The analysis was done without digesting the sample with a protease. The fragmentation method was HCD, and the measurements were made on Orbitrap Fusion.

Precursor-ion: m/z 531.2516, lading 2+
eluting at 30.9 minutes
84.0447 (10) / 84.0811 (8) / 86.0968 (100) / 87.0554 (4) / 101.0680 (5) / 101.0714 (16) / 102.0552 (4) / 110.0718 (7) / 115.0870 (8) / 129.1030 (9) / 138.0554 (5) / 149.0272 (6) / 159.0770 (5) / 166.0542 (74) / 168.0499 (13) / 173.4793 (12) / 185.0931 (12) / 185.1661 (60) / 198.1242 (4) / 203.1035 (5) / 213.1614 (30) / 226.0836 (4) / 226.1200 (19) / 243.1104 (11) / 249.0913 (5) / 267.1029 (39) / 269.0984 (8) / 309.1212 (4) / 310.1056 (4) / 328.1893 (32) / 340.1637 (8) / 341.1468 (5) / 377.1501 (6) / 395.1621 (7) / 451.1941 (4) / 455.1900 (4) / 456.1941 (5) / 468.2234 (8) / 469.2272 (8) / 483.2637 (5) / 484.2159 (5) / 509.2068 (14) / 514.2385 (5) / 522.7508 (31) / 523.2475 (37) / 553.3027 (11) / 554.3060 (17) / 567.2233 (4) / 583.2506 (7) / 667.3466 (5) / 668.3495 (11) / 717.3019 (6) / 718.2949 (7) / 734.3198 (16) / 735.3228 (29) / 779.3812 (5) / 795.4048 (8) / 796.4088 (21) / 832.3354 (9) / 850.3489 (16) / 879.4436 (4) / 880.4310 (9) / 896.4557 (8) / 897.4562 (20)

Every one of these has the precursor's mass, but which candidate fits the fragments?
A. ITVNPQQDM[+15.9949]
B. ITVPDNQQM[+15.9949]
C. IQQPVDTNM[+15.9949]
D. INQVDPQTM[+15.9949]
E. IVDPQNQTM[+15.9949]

E, namely IVDPQNQTM[+15.9949]. Totals of matched b and y ions: 2 for A, 2 for B, 2 for C, 6 for D and 11 for E.

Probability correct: 99%
Ions assigned:
Imm-Q-NH3	84.0447
Imm-L/I	86.0968
Imm-N	87.0554
Imm-Q	101.0714
y1-CH4SO	102.0552
y1	166.0542
a2	185.1661
internal PQ-CO	198.1242
y2-CH4SO	203.1035
b2	213.1614
internal PQ	226.1200
internal QN	243.1104
y2-H2O	249.0913
y2	267.1029
b3	328.1893
internal PQN	340.1637
internal DPQ	341.1468
y3-H2O	377.1501
y3	395.1621
internal DPQN	455.1900
internal PQNQ	468.2234
y4	509.2068
b5	553.3027
b6	667.3466
y6	734.3198
b7	795.4048
b8	896.4557